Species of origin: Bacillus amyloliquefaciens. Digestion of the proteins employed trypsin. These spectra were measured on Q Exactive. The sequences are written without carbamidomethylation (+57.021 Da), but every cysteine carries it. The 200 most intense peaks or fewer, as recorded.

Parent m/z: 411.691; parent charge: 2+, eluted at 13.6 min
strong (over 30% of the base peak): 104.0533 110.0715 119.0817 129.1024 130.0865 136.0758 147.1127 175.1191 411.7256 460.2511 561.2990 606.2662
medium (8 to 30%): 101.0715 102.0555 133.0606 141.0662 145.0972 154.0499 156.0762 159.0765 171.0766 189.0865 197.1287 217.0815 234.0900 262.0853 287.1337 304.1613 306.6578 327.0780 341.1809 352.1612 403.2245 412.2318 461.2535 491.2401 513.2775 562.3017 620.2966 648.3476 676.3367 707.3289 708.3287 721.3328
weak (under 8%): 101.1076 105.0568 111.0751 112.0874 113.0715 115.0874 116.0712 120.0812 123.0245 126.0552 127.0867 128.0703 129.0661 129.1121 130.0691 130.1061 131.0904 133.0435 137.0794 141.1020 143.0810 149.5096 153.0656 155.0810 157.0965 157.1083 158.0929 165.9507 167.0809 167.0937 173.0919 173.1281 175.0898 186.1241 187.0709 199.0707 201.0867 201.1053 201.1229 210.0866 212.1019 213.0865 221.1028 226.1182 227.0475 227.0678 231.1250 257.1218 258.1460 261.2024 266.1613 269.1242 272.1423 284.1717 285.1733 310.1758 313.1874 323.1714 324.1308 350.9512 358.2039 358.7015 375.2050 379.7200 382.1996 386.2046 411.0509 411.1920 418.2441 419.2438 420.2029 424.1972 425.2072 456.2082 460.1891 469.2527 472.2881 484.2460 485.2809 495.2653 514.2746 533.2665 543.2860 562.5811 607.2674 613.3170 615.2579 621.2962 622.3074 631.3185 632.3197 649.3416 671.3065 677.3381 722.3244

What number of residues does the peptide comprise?
It has 7 residues.

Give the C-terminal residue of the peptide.
Arginine, i.e. R.

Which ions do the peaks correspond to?
175.12 = y1 +R | 304.16 = y2 +E | 460.25 = y4 +GV | 561.30 = y5 +T | 721.33 = y6 +C | 262.09 = b2 +TC | 157.11 = y1-H2O | 158.09 = y1-NH3 | 287.13 = y2-NH3 | 386.20 = y3-NH3 | 543.29 = y5-H2O | 352.16 = y6-H2O++ | 234.09 = a2 | 258.15 = int(TGV) | 102.06 = imm. E | 112.09 = imm. R-NH3 | 129.11 = imm. R | 133.04 = imm. C(cam) | 461.25 = y4 iso1 | 562.30 = y5 iso1

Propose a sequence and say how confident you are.
* TCTGVER (99%)

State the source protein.
BmyA protein (bmyA, Q70JZ8), residues 1606 to 1612; the same sequence is also encoded elsewhere (other genes: 4).

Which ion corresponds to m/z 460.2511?
Identity of m/z 460.2511: y4 - the last 4 residues (GVER), charge 1+.

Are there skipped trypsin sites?
Zero missed sites.